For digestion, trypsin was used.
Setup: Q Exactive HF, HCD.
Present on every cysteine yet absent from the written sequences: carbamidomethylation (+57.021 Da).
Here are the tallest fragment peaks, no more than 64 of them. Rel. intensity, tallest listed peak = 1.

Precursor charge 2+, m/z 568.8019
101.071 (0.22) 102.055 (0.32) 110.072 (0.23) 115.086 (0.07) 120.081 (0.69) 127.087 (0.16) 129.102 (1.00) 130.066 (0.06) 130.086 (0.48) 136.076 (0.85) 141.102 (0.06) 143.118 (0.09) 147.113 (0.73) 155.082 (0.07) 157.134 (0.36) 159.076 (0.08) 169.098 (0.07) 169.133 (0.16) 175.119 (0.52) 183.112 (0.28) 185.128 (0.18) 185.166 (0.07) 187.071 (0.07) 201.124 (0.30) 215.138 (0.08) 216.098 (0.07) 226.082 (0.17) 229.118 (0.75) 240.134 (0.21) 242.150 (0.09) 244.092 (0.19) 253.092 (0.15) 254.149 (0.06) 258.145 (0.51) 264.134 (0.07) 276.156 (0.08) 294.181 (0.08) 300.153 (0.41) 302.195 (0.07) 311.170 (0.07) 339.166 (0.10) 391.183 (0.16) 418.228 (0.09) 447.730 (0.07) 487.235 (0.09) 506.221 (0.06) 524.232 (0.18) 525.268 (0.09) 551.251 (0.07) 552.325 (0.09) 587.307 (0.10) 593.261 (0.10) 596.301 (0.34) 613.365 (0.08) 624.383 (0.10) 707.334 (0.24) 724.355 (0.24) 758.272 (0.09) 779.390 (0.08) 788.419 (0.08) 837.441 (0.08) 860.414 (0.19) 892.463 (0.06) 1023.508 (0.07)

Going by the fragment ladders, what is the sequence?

At charge 2+, a precursor m/z of 568.8019 gives a neutral mass of 1135.589 Da.

y series, C-terminal end first, starting from the mass of water plus a proton (19.018):
y1 147.113: +128.095 = K
y2 294.181: +147.068 = F
y? 525.268: +231.087 = possibly A + C(+57.02)
y? 596.301: +71.033 = A
y? 724.355: +128.054 = Q
y? 837.441: +113.086 = L/I
y? 1023.508: +186.067 = possibly W, or A + D, or E + G
Difference between MH+ and the last y ion: 113.09 = L/I

b ladder from the N-terminus, baseline proton = 1.007:
b2 229.118: +228.111 = possibly D + L/I, or E + V, or M + P
b3 300.153: +71.035 = A

Given the precursor mass, the b ion at 229.118 and the y ion at 1023.508 break bonds that are 115.02 apart: D

Sequence with mass gaps: LDALQA<231.087>FK. Each L may be isoleucine.

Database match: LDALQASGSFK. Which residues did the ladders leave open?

231.087 Da is SGS, whose residues add up to 231.086.
The peptide's calculated mass is 1135.587 Da.

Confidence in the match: 0.99
Marked peaks: 147.113 [y1], 294.181 [y2], 525.268 [y5], 596.301 [y6], 724.355 [y7], 837.441 [y8], 1023.508 [y10], 229.118 [b2], 300.153 [b3], 129.102 [y1-H2O], 130.086 [y1-NH3], 707.334 [y7-NH3], 201.124 [a2], 216.098 [int(ASG)], 101.071 [immonium Q], 120.081 [immonium F]